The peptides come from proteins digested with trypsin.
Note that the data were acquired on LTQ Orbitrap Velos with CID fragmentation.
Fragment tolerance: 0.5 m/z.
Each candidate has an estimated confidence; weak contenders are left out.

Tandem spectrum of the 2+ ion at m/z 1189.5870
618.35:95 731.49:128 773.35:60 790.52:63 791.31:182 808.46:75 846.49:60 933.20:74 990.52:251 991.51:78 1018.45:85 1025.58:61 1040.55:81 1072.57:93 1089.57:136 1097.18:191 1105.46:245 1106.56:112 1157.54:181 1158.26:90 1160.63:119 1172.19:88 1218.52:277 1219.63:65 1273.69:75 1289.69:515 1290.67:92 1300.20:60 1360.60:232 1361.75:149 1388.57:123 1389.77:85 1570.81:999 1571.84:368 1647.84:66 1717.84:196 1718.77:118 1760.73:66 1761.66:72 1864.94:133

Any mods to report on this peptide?
Yes, this peptide has oxidation on M8.

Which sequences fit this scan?
ANLSGAFM(ox)PLAALDGSDLSGADLR (confidence 99%)

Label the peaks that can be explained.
[(618.35, "y6"), (731.49, "y7"), (790.52, "b8-H2O"), (791.31, "b8-NH3"), (808.46, "b8"), (846.49, "y8"), (933.20, "y18++"), (990.52, "y10"), (991.51, "y10 iso1"), (1018.45, "b10"), (1040.55, "y21++"), (1072.57, "b11-NH3"), (1089.57, "b11"), (1097.18, "y22++"), (1105.46, "y11"), (1106.56, "y11 iso1"), (1160.63, "b12"), (1218.52, "y12"), (1219.63, "y12 iso1"), (1273.69, "b13"), (1289.69, "y13"), (1290.67, "y13 iso1"), (1360.60, "y14"), (1361.75, "y14 iso1"), (1388.57, "b14"), (1389.77, "b14 iso1"), (1570.81, "y16"), (1571.84, "y16 iso1"), (1647.84, "b17"), (1717.84, "y17"), (1718.77, "y17 iso1"), (1760.73, "b18"), (1761.66, "b18 iso1"), (1864.94, "y18")]